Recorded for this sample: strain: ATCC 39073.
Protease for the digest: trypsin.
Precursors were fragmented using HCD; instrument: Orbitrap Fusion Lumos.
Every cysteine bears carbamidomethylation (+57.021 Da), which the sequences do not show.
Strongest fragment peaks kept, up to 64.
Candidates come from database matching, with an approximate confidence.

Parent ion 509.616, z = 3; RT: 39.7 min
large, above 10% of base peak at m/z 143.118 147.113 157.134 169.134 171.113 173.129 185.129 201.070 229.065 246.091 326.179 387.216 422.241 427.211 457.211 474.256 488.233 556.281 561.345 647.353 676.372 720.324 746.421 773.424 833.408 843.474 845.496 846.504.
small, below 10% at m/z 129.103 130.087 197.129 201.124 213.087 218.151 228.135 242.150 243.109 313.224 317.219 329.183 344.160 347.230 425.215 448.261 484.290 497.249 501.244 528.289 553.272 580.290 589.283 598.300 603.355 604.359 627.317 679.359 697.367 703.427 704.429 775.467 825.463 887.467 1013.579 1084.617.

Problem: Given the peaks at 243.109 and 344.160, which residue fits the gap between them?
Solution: The separation is 101.051, consistent with threonine (T) at residue mass 101.048.

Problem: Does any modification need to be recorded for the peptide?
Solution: No, none to report.

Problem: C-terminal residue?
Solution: Lysine (K).

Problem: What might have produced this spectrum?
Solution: GGQTVAGIPVYHTVK
Certainty: 0.99

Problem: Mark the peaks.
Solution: 843.474 = y7; 422.241 = y7++; 647.353 = y5; 746.421 = y6; 147.113 = y1; 242.150 = int. AGI; 228.135 = int. VAG; 129.103 = y1-H2O; 1084.617 = y10; 484.290 = y4; 697.367 = int. PVYHTV; 501.244 = int. VYHT; 825.463 = y7-H2O; 243.109 = b3; 598.300 = int. PVYHT; 553.272 = b7-H2O; 329.183 = int. QTV; 344.160 = b4; 130.087 = y1-NH3; 497.249 = int. PVYH; 425.215 = b5-H2O; 347.230 = y3; 1013.579 = y9

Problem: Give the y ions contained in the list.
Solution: y1, y3, y4, y5, y6, y7, y9 and y10.

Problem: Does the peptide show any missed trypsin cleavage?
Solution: None.